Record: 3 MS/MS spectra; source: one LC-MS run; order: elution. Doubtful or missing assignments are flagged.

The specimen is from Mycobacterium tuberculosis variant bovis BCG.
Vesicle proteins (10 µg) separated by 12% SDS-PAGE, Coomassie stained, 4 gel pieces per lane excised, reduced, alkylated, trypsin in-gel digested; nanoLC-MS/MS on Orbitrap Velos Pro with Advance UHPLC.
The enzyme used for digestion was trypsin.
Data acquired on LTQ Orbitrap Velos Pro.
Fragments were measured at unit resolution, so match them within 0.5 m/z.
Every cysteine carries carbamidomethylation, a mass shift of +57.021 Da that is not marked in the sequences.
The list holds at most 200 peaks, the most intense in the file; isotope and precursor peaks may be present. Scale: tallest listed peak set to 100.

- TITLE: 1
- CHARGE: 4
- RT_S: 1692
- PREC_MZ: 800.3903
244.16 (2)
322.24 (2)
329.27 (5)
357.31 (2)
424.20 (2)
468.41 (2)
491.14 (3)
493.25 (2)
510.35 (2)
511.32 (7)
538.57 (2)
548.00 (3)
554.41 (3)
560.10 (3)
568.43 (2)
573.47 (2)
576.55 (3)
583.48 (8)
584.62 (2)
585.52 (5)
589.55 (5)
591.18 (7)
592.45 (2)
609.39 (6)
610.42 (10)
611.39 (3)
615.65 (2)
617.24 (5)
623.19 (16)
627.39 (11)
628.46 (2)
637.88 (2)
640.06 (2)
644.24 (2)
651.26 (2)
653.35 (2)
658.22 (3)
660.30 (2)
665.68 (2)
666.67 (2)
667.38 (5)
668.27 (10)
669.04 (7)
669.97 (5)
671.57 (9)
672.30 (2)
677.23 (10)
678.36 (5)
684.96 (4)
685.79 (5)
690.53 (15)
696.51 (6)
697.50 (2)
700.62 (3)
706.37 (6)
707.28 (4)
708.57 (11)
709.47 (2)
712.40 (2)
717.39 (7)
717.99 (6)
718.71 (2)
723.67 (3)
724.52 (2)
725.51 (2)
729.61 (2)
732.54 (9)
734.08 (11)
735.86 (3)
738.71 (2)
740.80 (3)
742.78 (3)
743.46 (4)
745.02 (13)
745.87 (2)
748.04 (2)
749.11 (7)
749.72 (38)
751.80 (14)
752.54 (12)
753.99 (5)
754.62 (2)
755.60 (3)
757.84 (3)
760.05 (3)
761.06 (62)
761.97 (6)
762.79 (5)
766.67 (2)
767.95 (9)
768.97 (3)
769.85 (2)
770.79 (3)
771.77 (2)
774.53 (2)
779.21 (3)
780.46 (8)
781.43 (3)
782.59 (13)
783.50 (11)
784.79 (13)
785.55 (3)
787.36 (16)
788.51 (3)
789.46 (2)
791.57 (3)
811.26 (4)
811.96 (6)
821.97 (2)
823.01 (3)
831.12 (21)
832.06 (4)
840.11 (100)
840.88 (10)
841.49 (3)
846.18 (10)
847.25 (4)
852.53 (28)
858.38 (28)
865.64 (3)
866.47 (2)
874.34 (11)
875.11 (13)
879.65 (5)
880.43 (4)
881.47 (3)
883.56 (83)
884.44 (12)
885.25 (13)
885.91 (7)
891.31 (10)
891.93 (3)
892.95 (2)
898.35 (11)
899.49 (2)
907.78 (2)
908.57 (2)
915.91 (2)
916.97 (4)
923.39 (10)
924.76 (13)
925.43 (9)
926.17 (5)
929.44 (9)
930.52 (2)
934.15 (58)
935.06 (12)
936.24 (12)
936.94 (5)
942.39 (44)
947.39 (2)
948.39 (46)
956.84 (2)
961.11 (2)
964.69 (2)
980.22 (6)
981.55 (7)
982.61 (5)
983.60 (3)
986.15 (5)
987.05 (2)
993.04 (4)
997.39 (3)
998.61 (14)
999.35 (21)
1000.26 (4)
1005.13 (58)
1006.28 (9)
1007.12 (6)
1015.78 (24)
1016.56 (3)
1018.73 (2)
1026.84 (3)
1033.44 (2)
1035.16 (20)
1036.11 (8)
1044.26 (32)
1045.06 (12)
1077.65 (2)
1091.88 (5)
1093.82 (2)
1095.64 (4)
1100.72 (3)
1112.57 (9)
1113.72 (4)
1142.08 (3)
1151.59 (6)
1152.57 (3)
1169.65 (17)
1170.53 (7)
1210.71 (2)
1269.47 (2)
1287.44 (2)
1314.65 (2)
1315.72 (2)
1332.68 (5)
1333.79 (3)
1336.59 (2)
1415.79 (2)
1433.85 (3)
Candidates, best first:
- SVGLGNVN[+0.9840]GVTLGYTSGTGQGNASATKDGSHYK: 0.85
Molecular formula: C134H212N40O51
Peak identities: 706.37 y6 | 668.27 y13²⁺ | 732.54 y14²⁺ | 883.56 y18²⁺ | 934.15 y19²⁺ | 623.19 y19³⁺ | 1015.78 y20²⁺ | 1044.26 y21²⁺ | 734.08 y22³⁺ | 767.95 y23³⁺ | 858.38 y26³⁺ | 891.31 y27³⁺ | 929.44 y28³⁺ | 948.39 y29³⁺ | 1005.13 y31³⁺ | 244.16 b3 | 357.31 b4 | 627.39 b7 | 898.35 b10 | 1112.57 b12 | 1169.65 b13 | 1332.68 b14 | 1433.85 b15 | 761.06 b16²⁺ | 1035.16 y21-H2O²⁺ | 831.12 b18-H2O²⁺ or y17-H2O²⁺ | 840.11 y17²⁺ or b18²⁺ | 628.46 b7+i | 899.49 b10+i | 1113.72 b12+i | 1170.53 b13+i | 1333.79 b14+i

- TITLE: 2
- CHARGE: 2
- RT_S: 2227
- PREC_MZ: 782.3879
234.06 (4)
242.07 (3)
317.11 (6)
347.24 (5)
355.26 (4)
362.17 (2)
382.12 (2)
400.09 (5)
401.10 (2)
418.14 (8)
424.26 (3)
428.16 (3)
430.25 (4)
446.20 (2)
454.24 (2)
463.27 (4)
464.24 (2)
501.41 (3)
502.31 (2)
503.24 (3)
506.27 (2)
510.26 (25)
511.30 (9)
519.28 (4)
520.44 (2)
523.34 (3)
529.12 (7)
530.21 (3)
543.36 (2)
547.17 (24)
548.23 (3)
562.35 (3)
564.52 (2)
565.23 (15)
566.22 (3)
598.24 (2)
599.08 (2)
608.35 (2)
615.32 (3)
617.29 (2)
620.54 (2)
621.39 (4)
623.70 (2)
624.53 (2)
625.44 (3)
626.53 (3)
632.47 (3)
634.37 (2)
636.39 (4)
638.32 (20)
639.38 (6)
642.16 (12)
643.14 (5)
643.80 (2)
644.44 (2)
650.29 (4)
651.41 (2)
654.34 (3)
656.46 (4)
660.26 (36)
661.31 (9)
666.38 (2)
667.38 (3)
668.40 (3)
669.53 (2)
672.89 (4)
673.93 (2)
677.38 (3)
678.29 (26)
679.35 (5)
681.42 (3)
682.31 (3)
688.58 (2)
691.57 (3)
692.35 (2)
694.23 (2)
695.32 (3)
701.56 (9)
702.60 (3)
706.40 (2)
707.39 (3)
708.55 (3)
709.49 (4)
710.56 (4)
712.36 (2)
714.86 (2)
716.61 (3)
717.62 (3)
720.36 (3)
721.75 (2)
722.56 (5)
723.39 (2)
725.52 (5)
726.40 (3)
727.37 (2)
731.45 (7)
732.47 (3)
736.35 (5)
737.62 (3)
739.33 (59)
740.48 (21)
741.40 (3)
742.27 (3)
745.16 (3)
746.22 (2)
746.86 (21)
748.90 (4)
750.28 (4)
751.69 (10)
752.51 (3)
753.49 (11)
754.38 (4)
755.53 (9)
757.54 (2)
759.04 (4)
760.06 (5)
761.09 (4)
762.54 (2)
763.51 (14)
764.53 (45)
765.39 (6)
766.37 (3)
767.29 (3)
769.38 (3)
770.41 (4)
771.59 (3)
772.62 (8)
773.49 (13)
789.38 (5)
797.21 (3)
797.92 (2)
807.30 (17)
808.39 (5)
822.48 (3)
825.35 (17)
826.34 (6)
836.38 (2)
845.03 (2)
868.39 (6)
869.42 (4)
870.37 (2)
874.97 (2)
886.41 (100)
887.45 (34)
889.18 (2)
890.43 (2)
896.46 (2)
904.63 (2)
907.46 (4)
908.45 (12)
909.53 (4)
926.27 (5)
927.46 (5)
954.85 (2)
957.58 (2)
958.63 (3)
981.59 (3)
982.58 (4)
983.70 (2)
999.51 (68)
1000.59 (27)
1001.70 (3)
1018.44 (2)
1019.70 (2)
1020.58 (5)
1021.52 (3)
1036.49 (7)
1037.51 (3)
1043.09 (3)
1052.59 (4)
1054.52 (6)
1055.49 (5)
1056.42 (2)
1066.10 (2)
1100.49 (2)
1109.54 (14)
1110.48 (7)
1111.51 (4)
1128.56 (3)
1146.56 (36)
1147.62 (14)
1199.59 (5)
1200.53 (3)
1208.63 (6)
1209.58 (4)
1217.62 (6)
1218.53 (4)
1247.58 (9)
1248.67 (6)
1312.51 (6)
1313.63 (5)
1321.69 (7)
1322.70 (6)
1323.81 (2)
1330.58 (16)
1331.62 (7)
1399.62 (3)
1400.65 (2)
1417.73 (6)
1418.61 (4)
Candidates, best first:
- GSGDTFLFTQYLSK: 0.99
Molecular formula: C72H106N16O23
Peak identities: 234.06 y2 | 347.24 y3 | 510.26 y4 | 638.32 y5 | 739.33 y6 | 886.41 y7 | 999.51 y8 | 1146.56 y9 | 1247.58 y10 | 317.11 b4 | 418.14 b5 | 565.23 b6 | 678.29 b7 | 825.35 b8 | 1054.52 b10 | 1330.58 b12 | 1417.73 b13 | 868.39 y7-H2O | 1128.56 y9-H2O | 701.56 y12-H2O²⁺ | 400.09 b5-H2O | 547.17 b6-H2O | 660.26 b7-H2O | 807.30 b8-H2O | 908.45 b9-H2O | 1399.62 b13-H2O | 773.49 precursor-H2O²⁺ | 401.10 b5-H2O+i | 511.30 y4+i | 548.23 b6-H2O+i | 566.22 b6+i | 639.38 y5+i | 661.31 b7-H2O+i | 679.35 b7+i | 740.48 y6+i | 808.39 b8-H2O+i | 826.34 b8+i | 887.45 y7+i | 909.53 b9-H2O+i | 1000.59 y8+i | 1055.49 b10+i | 1147.62 y9+i | 1248.67 y10+i | 1331.62 b12+i | 1418.61 b13+i

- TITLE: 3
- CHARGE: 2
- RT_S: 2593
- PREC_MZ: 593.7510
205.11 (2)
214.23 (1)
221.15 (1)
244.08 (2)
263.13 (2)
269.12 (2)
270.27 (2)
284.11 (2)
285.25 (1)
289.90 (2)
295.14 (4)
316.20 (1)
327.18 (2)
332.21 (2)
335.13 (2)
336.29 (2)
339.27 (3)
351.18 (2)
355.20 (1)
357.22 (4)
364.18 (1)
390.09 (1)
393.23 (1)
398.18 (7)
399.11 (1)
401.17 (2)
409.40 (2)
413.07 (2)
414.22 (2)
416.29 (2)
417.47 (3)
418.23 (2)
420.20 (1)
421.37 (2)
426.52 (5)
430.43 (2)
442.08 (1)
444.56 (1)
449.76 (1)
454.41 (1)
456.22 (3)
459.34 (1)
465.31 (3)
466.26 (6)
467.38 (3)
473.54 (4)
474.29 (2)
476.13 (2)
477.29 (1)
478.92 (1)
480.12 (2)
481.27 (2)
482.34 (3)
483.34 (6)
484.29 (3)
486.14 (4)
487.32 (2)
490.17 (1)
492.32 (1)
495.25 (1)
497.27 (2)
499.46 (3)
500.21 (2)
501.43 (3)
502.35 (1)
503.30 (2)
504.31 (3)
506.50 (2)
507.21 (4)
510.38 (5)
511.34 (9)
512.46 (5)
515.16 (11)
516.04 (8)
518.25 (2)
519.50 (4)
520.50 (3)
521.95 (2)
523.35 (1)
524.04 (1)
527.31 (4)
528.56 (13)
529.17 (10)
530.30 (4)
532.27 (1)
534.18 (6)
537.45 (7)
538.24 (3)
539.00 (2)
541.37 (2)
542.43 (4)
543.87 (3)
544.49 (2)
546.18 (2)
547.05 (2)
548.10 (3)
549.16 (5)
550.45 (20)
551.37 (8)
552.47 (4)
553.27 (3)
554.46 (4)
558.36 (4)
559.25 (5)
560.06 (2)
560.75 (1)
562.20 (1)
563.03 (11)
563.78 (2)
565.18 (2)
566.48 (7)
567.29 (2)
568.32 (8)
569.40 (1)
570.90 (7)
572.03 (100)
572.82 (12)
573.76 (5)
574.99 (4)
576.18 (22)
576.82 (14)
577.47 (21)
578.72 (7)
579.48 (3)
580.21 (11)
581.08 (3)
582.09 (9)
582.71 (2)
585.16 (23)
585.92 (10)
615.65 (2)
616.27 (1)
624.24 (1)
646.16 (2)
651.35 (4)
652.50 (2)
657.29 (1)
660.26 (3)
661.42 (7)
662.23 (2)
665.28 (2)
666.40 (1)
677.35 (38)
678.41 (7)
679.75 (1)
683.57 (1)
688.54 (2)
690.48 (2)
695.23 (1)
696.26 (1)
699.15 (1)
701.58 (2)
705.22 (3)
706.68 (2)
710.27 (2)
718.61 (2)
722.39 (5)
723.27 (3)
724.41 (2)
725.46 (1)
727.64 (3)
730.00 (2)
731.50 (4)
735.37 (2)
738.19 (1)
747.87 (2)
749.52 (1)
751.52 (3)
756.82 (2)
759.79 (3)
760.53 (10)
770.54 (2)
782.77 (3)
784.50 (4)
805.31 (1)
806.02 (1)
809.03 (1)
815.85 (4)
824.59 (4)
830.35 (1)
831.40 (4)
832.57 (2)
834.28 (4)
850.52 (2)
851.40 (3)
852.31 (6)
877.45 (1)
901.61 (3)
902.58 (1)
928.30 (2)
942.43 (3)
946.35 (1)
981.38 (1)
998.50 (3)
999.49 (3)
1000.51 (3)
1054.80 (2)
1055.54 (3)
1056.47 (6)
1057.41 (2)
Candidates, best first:
- AGIDGIAAEFGL + an iron(III) ion in place of three protons (+52.911 Da) (site open): 0.40
Peak identities: 336.29 y3 | 465.31 y4 | 580.21 b6 | 651.35 b7 | 722.39 b8 | 851.40 b9 | 998.50 b10 | 1055.54 b11 | 581.08 b6+i | 723.27 b8+i